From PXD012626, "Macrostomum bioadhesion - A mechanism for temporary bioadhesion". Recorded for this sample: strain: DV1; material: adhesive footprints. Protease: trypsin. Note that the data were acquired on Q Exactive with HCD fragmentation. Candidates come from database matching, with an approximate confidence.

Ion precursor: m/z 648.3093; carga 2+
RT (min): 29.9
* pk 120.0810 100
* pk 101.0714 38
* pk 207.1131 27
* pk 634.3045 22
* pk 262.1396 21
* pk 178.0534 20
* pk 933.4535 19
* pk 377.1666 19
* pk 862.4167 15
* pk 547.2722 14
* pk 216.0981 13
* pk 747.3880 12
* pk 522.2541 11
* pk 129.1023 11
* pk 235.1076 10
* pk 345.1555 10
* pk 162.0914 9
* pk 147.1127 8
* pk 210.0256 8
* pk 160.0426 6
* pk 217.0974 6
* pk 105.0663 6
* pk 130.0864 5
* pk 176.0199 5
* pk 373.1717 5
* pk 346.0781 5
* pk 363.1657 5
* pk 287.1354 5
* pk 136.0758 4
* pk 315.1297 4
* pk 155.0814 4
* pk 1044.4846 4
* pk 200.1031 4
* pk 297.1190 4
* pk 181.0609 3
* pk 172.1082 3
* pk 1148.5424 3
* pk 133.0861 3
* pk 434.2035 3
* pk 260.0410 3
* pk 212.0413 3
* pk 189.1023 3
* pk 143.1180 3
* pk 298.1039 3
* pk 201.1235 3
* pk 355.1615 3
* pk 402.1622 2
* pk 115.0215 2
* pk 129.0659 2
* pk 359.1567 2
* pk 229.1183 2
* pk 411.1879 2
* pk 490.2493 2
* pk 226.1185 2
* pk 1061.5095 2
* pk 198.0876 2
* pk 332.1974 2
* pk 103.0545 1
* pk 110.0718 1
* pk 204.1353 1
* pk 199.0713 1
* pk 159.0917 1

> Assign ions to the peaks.
147.1127 y1
262.1396 y2
377.1666 y3
490.2493 y4
547.2722 y5
634.3045 y6
747.3880 y7
862.4167 y8
933.4535 y9
1061.5095 y10
1148.5424 y11
235.1076 b2
363.1657 b3
434.2035 b4
129.1023 y1-H2O
130.0864 y1-NH3
359.1567 y3-H2O
1044.4846 y10-NH3
522.2541 y10-H2O 2+
217.0974 b2-H2O
345.1555 b3-H2O
207.1131 a2
172.1082 internal QA-CO
198.0876 internal SQ-H2O
200.1031 internal QA
201.1235 internal LS
216.0981 internal SQ
229.1183 internal DL
287.1354 internal SQA
315.1297 internal QAD
373.1717 internal DLSG
402.1622 internal SQAD
101.0714 imm Q
120.0810 imm F

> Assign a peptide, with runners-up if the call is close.
* FSQADLSGIDDK (confidence 99%)

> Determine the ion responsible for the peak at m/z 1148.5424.
The signal at m/z 1148.5424 is annotated y11: the last 11 residues (SQADLSGIDDK), charge 1+.

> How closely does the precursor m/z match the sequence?
The m/z should be 648.3093 in theory, so the error is 0.0 ppm.

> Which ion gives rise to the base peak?
Ion: imm F. m/z: 120.0810. Corresponds to the immonium ion of phenylalanine.